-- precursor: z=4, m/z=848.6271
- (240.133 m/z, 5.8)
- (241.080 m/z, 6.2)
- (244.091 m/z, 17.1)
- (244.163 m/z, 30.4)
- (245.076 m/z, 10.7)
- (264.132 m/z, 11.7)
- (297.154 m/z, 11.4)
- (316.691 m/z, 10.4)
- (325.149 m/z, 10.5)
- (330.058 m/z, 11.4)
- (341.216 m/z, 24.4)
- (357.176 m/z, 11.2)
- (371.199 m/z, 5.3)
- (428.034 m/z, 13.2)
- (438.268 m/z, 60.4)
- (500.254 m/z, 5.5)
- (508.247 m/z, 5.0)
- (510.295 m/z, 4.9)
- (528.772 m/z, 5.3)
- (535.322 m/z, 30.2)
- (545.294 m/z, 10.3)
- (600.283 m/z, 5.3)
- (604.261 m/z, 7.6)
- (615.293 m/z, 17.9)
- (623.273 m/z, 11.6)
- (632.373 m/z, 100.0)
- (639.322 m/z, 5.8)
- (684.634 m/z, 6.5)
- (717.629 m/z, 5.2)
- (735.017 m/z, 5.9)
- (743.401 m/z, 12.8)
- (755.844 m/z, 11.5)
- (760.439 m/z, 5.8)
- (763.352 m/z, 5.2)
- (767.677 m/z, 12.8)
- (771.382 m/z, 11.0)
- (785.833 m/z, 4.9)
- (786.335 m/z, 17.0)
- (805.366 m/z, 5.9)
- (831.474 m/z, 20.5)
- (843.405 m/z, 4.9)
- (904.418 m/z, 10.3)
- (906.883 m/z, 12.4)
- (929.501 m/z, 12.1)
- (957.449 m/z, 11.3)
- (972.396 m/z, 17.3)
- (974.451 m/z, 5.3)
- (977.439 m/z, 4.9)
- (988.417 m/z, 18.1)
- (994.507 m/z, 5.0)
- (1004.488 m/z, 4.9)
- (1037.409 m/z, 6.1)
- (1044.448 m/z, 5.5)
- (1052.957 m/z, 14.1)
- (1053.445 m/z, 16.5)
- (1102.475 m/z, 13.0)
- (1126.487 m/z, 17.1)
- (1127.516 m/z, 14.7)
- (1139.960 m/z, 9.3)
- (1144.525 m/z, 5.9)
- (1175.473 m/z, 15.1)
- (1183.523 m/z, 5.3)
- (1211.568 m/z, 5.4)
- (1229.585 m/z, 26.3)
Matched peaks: 244.16 [y2 +PK], 341.22 [y3 +P], 438.27 [y4 +P], 535.32 [y5 +P], 632.37 [y6 +P], 316.69 [y6++], 760.44 [y7 +Q], 831.47 [y8 +A], 371.20 [b3 +RVD], 500.25 [b4 +E], 1229.59 [b10], 615.29 [b10++], 743.40 [y7-NH3], 1211.57 [b10-H2O], 755.84 [b13-H3PO4++], 1139.96 [b19-H3PO4++], 1175.47 [b20-H3PO4++], 245.08 [DE internal], 297.15 [AQP internal]
Possible sequences:
* RVDEFPVRDDPS[Phospho]DVT[Phospho]DEDEALAQPPPPPK, 0.90
PTMs: phosphorylation on S12 and phosphorylation on T15 | Calculated mass: 3390.4694 Da | Precursor mass error: +2.9 ppm | Explained intensity: 50% | Backbone bonds with an ion: 10 of 28 | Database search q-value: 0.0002 | Measured neutral mass: 3390.479 Da | Order not shown by the fragments: R1-D3, F5-D10, P11-L21, P28-K29

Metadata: Organisms in this study: Macaca mulatta and Rattus norvegicus. Protein digestion was performed with trypsin. Instrument: Q Exactive.